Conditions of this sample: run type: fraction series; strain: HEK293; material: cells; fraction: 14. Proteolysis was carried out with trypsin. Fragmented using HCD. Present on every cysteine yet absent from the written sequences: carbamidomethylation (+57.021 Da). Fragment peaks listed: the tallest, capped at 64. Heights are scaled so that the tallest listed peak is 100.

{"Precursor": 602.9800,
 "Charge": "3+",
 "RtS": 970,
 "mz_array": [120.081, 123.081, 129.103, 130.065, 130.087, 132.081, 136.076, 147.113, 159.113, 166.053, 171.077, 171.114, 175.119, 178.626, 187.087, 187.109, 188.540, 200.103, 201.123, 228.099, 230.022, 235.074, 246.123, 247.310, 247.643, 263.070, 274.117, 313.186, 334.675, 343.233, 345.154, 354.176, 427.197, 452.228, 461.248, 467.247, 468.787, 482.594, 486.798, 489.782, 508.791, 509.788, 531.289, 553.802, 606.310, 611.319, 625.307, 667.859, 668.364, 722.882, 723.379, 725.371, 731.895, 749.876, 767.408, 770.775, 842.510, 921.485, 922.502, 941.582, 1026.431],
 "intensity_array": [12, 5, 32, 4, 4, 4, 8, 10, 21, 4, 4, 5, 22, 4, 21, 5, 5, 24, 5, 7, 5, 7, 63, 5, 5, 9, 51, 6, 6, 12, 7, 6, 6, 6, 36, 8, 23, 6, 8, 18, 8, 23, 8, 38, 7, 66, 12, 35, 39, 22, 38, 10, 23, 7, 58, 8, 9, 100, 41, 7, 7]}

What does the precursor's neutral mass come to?
The value is 1805.918 Da, the product of (m/z − 1.00728) and 3.

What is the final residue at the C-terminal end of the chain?
Arginine, R.

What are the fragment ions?
int GL 171.11
y1 175.12
int AQ 200.10
a2 246.12
b2 274.12
int AQL 313.19
y6^2 334.68
b3 345.15
y7-18^2 354.18
y9^2 461.25
y5 531.29
y11^2 553.80
y12^2 611.32
y13^2 667.86
y13^2 isotope 668.36
y14-18^2 722.88
y14-17^2 723.38
y7 725.37
y14^2 731.90
y15^2 767.41
y9 921.49

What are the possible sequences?
SWAQLN(deam)GKPVGHEGGLR
Chance of being right: 99%
Lower-ranked matches: none

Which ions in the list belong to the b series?
b2 and b3.

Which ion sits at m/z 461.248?
The ion at m/z 461.248 is y9^2, corresponding to the last 9 residues (PVGHEGGLR), charge 2+.